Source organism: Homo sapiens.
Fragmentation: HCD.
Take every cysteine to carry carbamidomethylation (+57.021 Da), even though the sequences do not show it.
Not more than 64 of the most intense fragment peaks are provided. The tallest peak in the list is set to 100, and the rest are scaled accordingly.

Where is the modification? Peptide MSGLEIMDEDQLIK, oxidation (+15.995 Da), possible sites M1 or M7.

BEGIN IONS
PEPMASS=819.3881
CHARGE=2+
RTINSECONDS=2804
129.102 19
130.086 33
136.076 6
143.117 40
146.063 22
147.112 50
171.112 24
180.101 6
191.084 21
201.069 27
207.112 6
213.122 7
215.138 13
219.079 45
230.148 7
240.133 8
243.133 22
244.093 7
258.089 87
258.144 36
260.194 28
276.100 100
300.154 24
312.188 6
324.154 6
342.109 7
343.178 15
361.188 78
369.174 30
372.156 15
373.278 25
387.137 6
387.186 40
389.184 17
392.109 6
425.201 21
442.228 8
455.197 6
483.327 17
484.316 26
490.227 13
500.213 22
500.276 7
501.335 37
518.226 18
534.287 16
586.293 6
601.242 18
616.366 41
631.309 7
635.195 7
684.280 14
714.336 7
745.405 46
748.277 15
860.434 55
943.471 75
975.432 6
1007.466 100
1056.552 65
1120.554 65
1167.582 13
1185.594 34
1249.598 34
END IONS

The peptide is MSGLEIM[Oxidation]DEDQLIK; the site is M7. On the basis of b3 at 276.100, y8 at 1007.466 and y9 at 1120.554, the site that fits is M7, not M1.

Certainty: 0.99
Ion assignments:
129.102	y1-H2O
130.086	y1-NH3
143.117	internal GL-CO
147.112	y1
171.112	internal GL
191.084	a2
201.069	b2-H2O
215.138	internal LE-CO
219.079	b2
240.133	internal SGL-H2O
243.133	internal LE
244.093	internal DQ
258.089	b3-H2O
258.144	internal SGL
260.194	y2
276.100	b3
300.154	internal GLE
361.188	a4
373.278	y3
387.186	internal SGLE
389.184	b4
392.109	internal M[Oxidation]DE
483.327	y4-H2O
484.316	y4-NH3
490.227	a5
500.213	b5-H2O
501.335	y4
518.226	b5
616.366	y5
631.309	b6
745.405	y6
860.434	y7
943.471	y8-CH4SO
1007.466	y8
1056.552	y9-CH4SO
1120.554	y9
1185.594	y10-CH4SO
1249.598	y10